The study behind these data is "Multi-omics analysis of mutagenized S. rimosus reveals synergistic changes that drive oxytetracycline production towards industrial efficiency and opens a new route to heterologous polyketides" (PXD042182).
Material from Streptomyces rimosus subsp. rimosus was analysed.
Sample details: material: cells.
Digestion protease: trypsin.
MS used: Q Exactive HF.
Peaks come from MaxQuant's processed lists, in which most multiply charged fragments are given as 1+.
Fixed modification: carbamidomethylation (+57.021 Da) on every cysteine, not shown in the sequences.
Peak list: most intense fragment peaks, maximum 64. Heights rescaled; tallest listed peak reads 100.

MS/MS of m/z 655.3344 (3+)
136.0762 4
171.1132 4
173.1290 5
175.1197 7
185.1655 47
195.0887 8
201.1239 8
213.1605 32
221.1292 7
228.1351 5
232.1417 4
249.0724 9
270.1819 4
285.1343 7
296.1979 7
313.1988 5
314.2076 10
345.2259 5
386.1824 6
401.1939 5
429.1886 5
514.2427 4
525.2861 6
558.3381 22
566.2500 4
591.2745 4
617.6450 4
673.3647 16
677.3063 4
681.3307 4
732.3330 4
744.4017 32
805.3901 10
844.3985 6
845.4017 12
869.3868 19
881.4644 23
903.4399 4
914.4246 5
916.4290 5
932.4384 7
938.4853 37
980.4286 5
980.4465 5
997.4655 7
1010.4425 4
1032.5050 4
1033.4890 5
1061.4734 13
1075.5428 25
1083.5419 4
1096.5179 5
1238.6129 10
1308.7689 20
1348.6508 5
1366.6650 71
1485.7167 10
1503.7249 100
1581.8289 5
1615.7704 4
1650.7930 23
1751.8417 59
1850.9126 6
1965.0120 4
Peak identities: {"y1 +R": 175.1197, "y2 +G": 232.1417, "y3 +L": 345.2259, "y5 +NV": 558.3381, "y6 +D": 673.3647, "y7 +A": 744.4017, "y8 +H": 881.4644, "y9 +G": 938.4853, "y10 +H": 1075.5428, "y11 +Y": 1238.6129, "y13 +GA": 1366.6650, "y14 +H": 1503.7249, "y15 +F": 1650.7930, "y16 +T": 1751.8417, "y17 +V": 1850.9126, "y17 3+": 617.6450, "b2 +IV": 213.1605, "b3 +T": 314.2076, "b10": 1083.5419, "y13-H2O": 1348.6508, "y14-H2O": 1485.7167, "b3-H2O": 296.1979, "a2": 185.1655, "internal-LG": 171.1132, "internal-VT-CO": 173.1290, "internal-HG": 195.0887, "internal-VT": 201.1239, "internal-VLG": 270.1819, "internal-FH": 285.1343, "internal-TFH": 386.1824, "internal-HGAY": 429.1886, "imm Y": 136.0762}
Candidate: IVTFHGAYHGHADNVLGR
Assignment confidence: very strong
Competing matches: none
Calculated monoisotopic mass: 1962.9813 Da
Mass error: +0.0 ppm
Intensity explained: 74%
Cleavages seen: 15 of 17
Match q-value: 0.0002
From protein: Linear gramicidin synthase subunit B (lgrB1, A0ABY3YSQ8)
Position in protein: 226-243
Taxon: Streptomyces rimosus